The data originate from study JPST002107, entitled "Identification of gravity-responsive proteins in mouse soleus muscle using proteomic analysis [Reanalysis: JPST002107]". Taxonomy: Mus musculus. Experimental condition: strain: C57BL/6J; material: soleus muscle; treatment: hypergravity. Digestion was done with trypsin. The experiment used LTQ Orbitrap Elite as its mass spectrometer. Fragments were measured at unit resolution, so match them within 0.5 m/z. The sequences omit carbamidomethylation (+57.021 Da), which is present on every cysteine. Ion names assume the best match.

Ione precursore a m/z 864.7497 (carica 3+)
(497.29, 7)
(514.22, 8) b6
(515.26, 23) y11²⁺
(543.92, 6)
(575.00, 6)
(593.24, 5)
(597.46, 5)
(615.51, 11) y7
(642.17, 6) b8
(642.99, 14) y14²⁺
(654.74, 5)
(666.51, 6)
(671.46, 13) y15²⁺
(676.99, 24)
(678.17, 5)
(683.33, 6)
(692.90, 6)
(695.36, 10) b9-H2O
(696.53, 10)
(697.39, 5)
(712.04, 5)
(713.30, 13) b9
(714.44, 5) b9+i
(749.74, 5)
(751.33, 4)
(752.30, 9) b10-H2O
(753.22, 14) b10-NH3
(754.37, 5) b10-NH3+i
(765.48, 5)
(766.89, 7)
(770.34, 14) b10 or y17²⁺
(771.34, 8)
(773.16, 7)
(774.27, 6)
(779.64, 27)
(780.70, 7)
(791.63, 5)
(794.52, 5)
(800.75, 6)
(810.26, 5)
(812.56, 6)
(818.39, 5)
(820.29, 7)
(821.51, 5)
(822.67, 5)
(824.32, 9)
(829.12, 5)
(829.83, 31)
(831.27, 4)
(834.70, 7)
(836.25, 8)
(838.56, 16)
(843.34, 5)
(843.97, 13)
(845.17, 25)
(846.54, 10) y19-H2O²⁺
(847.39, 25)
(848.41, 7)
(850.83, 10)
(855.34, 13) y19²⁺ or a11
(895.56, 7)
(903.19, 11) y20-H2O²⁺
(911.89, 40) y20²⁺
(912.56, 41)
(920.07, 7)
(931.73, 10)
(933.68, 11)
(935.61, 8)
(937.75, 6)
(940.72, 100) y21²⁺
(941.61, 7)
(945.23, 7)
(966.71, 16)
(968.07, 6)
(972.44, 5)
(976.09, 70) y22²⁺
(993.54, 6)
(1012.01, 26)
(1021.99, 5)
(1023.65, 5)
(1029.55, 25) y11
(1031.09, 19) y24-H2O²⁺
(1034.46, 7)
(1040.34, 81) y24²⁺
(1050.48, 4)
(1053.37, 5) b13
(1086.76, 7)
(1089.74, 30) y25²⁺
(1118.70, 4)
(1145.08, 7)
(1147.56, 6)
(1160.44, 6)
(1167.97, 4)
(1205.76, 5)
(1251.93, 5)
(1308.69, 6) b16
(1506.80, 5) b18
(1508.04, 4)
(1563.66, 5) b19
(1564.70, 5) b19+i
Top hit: GNDGAVGAAGP[Oxidation]P[Oxidation]GPTGPTGPP[Oxidation]GFP[Oxidation]GAVGAK (unlikely, 35%)
Neutral mass: 2591.227 Da